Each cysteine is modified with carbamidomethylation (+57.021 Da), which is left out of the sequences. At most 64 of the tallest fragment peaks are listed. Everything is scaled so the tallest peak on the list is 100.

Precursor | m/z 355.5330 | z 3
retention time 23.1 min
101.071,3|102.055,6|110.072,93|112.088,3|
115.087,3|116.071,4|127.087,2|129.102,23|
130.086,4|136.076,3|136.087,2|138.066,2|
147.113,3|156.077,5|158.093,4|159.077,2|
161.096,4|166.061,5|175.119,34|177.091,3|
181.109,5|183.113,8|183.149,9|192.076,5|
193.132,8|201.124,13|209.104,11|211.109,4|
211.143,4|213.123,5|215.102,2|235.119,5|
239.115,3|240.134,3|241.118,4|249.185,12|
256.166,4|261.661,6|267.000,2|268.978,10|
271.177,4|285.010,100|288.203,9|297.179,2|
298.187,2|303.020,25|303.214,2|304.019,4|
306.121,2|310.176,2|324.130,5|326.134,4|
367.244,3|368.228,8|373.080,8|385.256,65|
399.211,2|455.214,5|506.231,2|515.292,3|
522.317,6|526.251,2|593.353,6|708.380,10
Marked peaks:
- 175.119: y1 +R
- 288.203: y2 +I
- 385.256: y3 +P
- 193.132: y3++
- 522.317: y4 +H
- 261.661: y4++
- 593.353: y5 +A
- 297.179: y5++
- 708.380: y6 +D
- 158.093: y1-NH3
- 271.177: y2-NH3
- 367.244: y3-H2O
- 368.228: y3-NH3
- 240.134: b2-H2O
- 241.118: b2-NH3
- 455.214: b4-NH3
- 526.251: b5-NH3
- 181.109: internal AH-CO
- 183.149: internal PI-CO
- 209.104: internal AH
- 211.143: internal PI
- 215.102: internal VD
- 235.119: internal HP
- 324.130: internal DAH
- 102.055: E immonium
- 110.072: H immonium
- 112.088: R-NH3 immonium
Top candidate: KEVDAHPIR
Reliability: tentative
Not ruled out: KEVDAHPLR [tentative]
Observed mass: 1063.577 Da

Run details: This one is from Arabidopsis thaliana. Sample details: genotype: FER-GFP transgenic; treatment: FER-GFP pull-down. Peptides were generated by digestion with trypsin. Peptides were fragmented with HCD and the spectra were recorded on Q Exactive Plus.